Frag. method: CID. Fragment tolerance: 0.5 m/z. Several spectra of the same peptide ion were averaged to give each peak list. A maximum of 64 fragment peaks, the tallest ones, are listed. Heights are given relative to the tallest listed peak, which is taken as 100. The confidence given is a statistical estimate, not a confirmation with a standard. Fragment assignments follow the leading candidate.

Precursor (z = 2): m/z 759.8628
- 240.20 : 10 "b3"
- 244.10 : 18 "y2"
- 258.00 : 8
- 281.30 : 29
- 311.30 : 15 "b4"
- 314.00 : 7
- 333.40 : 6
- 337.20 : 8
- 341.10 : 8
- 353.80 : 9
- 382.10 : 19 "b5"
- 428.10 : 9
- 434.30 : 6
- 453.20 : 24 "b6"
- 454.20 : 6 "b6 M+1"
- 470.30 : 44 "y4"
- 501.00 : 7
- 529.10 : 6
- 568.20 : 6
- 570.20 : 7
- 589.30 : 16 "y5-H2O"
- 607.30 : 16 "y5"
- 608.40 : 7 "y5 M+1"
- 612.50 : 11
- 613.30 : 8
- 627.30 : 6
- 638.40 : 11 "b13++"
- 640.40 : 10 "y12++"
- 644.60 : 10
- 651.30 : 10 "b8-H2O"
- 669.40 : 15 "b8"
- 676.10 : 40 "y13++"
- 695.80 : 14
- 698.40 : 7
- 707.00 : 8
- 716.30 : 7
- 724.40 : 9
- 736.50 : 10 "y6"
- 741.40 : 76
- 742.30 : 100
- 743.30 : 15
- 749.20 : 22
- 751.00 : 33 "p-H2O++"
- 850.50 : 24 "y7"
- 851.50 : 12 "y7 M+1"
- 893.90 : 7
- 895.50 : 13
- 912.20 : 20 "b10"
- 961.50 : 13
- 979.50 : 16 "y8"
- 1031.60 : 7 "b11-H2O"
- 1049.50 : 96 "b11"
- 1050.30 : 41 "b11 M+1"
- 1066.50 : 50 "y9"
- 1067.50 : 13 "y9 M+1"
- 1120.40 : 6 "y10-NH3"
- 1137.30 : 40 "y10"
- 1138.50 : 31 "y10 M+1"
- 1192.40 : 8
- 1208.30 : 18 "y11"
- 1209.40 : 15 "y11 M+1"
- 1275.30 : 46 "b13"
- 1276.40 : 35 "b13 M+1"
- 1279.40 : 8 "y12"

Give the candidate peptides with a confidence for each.
PAAAAASENEHPEPK (confidence 0.99)

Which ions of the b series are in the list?
b3, b4, b5, b6, b8, b10, b11 and b13.